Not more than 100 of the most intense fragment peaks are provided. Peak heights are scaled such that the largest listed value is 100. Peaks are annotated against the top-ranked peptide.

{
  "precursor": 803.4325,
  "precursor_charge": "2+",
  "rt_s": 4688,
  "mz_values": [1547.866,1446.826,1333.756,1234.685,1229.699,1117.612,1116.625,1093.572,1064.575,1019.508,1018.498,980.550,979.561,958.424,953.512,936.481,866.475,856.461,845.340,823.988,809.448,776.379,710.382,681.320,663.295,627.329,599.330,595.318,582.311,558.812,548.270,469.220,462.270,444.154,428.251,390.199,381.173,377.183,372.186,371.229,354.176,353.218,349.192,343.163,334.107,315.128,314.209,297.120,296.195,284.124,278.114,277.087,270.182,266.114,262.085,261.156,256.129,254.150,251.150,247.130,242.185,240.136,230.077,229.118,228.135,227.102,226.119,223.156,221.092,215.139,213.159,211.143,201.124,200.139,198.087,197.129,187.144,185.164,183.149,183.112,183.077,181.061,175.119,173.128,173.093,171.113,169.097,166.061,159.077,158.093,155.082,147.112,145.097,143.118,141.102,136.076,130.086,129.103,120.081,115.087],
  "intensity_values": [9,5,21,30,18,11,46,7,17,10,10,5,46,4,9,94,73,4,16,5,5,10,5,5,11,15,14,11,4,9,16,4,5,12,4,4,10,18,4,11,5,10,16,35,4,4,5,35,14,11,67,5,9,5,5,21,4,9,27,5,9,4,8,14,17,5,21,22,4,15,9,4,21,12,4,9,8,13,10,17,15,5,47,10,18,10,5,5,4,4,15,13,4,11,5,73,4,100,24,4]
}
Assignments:
- 175.119: y1 +R
- 595.318: y5
- 809.448: y7 +TI
- 866.475: y8 +G
- 979.561: y9 +I
- 1116.625: y10 +H
- 558.812: y10^2
- 1229.699: y11 +L
- 278.114: b3 +GGY
- 377.183: b4 +V
- 627.329: b6 +LH
- 158.093: y1-NH3
- 599.330: a6
- 136.076: Y immonium
Interpretation: GGYVLHIGTIYGSLR (99%)
Modifications: none
Chemical formula: C74H116N20O20
Monoisotopic mass: 1604.8675 Da
Mass error: -10.6 ppm
Matched intensity: 29%
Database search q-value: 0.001
Protein match: Alanine--tRNA ligase (AARS1, A0ABI7WAV0)
Organism: Felis catus
Observed mass: 1604.850 Da
Probably co-isolated: LDNLMLELDGTENK (2+), giving y1 147.112, b2 229.118, y2 261.156, b3 343.163, y3 390.199, y5 548.270, y6 663.295, y7 776.379

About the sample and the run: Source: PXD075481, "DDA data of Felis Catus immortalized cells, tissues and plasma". The sample analysed here came from Felis catus. Proteolysis: trypsin. Fragmentation was carried out by HCD, with Q Exactive HF as the instrument.